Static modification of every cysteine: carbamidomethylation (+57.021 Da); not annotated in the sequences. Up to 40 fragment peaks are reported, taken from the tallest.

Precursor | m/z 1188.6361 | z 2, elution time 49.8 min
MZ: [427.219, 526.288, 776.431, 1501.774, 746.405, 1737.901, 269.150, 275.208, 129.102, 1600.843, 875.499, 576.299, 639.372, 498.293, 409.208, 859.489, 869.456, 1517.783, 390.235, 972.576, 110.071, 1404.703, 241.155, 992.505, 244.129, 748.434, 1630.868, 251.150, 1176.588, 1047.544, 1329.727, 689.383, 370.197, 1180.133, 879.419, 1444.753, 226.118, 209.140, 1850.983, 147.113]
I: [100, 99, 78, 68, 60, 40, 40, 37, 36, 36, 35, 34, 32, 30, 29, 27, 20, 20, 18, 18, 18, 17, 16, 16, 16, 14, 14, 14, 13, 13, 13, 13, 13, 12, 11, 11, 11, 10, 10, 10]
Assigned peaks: 147.113 is y(1) +K | 275.208 is y(2) +K | 390.235 is y(3) +D | 576.299 is y(5) +GE | 689.383 is y(6) +L | 746.405 is y(7) +G | 859.489 is y(8) +L | 972.576 is y(9) +L | 1329.727 is y(12) +EVE | 1444.753 is y(13) +D | 1501.774 is y(14) +G | 1600.843 is y(15) +V | 1737.901 is y(16) +H | 869.456 is y(16)++ | 1850.983 is y(17) +I | 269.150 is b(2) +[+26.0157]-IE | 370.197 is b(3) +T | 427.219 is b(4) +G | 526.288 is b(5) +V | 639.372 is b(6) +I | 776.431 is b(7) +H | 875.499 is b(8) +V | 1047.544 is b(10) +GD | 1176.588 is b(11) +E | 1404.703 is b(13) +VE | 1517.783 is b(14) +L | 1630.868 is b(15) +L | 129.102 is y(1)-H2O | 409.208 is b(4)-H2O | 241.155 is a(2) | 498.293 is a(5) | 748.434 is a(7) | 1180.133 is precursor-NH3++ | 244.129 is int DK | 251.150 is int IH | 110.071 is imm(H)
Top candidate: [+26.0157]-IETGVIHVGDEVELLGLGEDKK
Confidence in the match: 85%
Close rivals: another sequence or form - 15%
Modified residues: an acetaldehyde adduct on the N-terminus
Theoretical neutral mass: 2375.2584 Da
Intensity explained: 96%
Bond coverage: 18 of 21
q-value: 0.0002
Protein: Elongation factor Tu (tuf, A0A2G9IHV0)
Observed mass: 2375.258 Da

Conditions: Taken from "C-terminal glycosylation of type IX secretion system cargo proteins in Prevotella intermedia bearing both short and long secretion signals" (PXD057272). The sample material stems from Prevotella intermedia ATCC 25611 = DSM 20706. enzyme=trypsin. MS instrument: Orbitrap Fusion Lumos.